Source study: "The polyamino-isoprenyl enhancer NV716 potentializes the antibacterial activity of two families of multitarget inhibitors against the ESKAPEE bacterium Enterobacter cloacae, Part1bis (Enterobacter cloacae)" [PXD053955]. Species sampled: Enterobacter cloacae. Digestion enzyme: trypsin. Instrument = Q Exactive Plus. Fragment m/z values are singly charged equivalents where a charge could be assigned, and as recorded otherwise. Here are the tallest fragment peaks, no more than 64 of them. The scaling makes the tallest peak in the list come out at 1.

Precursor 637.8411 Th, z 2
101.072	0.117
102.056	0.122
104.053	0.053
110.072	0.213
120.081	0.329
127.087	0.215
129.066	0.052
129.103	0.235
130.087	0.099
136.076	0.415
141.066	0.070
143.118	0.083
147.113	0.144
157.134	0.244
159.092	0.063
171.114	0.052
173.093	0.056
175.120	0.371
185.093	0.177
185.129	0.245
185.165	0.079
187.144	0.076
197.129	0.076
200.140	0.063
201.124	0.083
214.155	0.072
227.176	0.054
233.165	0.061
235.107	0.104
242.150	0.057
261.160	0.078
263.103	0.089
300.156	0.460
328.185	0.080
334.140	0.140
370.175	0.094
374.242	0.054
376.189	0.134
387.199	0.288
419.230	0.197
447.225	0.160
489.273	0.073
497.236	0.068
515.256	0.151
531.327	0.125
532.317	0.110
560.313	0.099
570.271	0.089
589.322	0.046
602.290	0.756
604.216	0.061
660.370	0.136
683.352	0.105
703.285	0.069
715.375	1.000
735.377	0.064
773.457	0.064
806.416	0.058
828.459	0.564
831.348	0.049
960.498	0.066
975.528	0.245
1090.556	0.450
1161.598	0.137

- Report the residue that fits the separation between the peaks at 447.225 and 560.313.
  Taking the difference yields 113.088, in agreement with leucine or isoleucine (L/I), residue mass 113.084.

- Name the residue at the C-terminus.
  The residue is arginine (R).

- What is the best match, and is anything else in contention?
  #1 LADFLLSQPDR: 99%

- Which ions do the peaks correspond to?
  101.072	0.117 imm Q
102.056	0.122 unknown
104.053	0.053 unknown
110.072	0.213 unknown
120.081	0.329 imm F
127.087	0.215 unknown
129.066	0.052 unknown
129.103	0.235 unknown
130.087	0.099 unknown
136.076	0.415 unknown
141.066	0.070 unknown
143.118	0.083 unknown
147.113	0.144 unknown
157.134	0.244 a(2)
159.092	0.063 unknown
171.114	0.052 unknown
173.093	0.056 unknown
175.120	0.371 y(1)
185.093	0.177 unknown
185.129	0.245 b(2)
185.165	0.079 unknown
187.144	0.076 unknown
197.129	0.076 unknown
200.140	0.063 unknown
201.124	0.083 int. LS
214.155	0.072 unknown
227.176	0.054 int. LL
233.165	0.061 int. FL-CO
235.107	0.104 int. DF-CO
242.150	0.057 unknown
261.160	0.078 int. FL
263.103	0.089 int. DF
300.156	0.460 b(3)
328.185	0.080 unknown
334.140	0.140 int. ADF
370.175	0.094 y(3)-NH3
374.242	0.054 int. FLL
376.189	0.134 int. DFL
387.199	0.288 y(3)
419.230	0.197 a(4)
447.225	0.160 b(4)
489.273	0.073 int. DFLL
497.236	0.068 unknown
515.256	0.151 y(4)
531.327	0.125 unknown
532.317	0.110 a(5)
560.313	0.099 b(5)
570.271	0.089 unknown
589.322	0.046 unknown
602.290	0.756 y(5)
604.216	0.061 unknown
660.370	0.136 unknown
683.352	0.105 unknown
703.285	0.069 unknown
715.375	1.000 y(6)
735.377	0.064 unknown
773.457	0.064 unknown
806.416	0.058 unknown
828.459	0.564 y(7)
831.348	0.049 unknown
960.498	0.066 unknown
975.528	0.245 y(8)
1090.556	0.450 y(9)
1161.598	0.137 y(10)

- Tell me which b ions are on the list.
  b2, b3, b4 and b5.

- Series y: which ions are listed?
  y1, y3, y4, y5, y6, y7, y8, y9 and y10.